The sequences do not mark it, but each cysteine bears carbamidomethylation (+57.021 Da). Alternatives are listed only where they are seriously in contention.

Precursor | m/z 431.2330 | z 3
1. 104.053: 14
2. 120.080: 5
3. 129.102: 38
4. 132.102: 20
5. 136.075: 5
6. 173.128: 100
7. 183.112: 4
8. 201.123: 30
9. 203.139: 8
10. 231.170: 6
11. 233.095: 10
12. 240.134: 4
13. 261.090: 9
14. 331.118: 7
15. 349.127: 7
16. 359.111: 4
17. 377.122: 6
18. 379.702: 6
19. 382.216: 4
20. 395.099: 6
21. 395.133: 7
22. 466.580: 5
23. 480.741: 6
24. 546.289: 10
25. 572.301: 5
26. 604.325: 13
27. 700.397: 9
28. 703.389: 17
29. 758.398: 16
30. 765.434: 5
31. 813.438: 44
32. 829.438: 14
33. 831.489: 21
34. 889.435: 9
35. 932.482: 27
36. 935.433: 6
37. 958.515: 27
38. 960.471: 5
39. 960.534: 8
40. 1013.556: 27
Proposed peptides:
1) SLMEKVRNMAL, 99%
PTMs: none; Calculated monoisotopic mass: 1290.6788 Da; Mass error: -1.3 ppm; Explained intensity: 50%; Backbone bonds with an ion: 8 of 10; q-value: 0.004; Neutral mass: 1290.677 Da
Ions assigned: 104.053 (imm(M)), 132.102 (y1), 173.128 (a2), 183.112 (b2-H2O), 201.123 (b2), 203.139 (y2), 233.095 (internal ME-CO), 261.090 (internal ME), 546.289 (y9²⁺), 604.325 (y5), 703.389 (y6), 831.489 (y7), 958.515 (b8), 960.534 (y8)

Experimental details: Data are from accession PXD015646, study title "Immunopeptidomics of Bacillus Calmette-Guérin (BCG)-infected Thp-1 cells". Conditions of this sample: organism: Homo sapiens infected with Mycobacterium bovis BCG; strain: THP-1; material: macrophage-like cells (PMA-differentiated); treatment: infection with BCG-GFP; extract: HLA class I-bound peptides (W6/32 immunoprecipitation); fraction: pooled odd HPLC fractions. Which protease was used? None; the peptides were measured undigested. The mass spectrometer was Orbitrap Fusion Lumos.